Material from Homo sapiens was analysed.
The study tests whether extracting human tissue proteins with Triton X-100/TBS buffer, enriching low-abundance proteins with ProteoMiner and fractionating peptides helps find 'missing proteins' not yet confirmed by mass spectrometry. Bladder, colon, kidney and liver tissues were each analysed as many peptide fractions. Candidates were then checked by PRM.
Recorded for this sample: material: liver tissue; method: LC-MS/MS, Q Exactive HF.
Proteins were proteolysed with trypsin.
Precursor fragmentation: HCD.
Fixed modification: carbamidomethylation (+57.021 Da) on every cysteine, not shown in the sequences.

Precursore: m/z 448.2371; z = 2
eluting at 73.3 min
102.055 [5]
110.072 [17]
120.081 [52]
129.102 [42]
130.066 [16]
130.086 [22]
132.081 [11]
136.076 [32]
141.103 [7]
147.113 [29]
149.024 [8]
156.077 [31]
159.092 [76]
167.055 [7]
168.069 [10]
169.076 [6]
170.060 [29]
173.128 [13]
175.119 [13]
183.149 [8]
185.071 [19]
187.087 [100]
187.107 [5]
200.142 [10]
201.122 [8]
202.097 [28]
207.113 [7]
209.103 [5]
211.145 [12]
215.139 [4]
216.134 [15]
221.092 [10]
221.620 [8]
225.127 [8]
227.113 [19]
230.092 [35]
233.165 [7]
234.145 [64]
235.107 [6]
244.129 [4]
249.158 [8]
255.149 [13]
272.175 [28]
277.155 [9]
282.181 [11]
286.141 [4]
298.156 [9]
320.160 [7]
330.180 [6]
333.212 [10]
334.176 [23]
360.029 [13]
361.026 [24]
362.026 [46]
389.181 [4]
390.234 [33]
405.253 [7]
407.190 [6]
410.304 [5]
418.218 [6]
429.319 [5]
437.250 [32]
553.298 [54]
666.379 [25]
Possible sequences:
1. (carb)-WIYGVSK | very strong, 99%
Chemical formula: C43H62N10O11 | Intensity explained: 43% | Precursor neutral mass: 894.460 Da | Order taken from the database: none
Peaks accounted for: 129.102 -> y1-18 | 130.086 -> y1-17 | 136.076 -> immonium Y | 147.113 -> y1 | 159.092 -> immonium W | 187.107 -> y4-17^2 | 202.097 -> a1 | 216.134 -> y2-18 | 230.092 -> b1 | 234.145 -> y2 | 244.129 -> internal-GVS | 277.155 -> y5^2 | 320.160 -> internal-YGV | 333.212 -> y3 | 334.176 -> internal-IYG | 390.234 -> y4 | 407.190 -> internal-YGVS | 553.298 -> y5 | 666.379 -> y6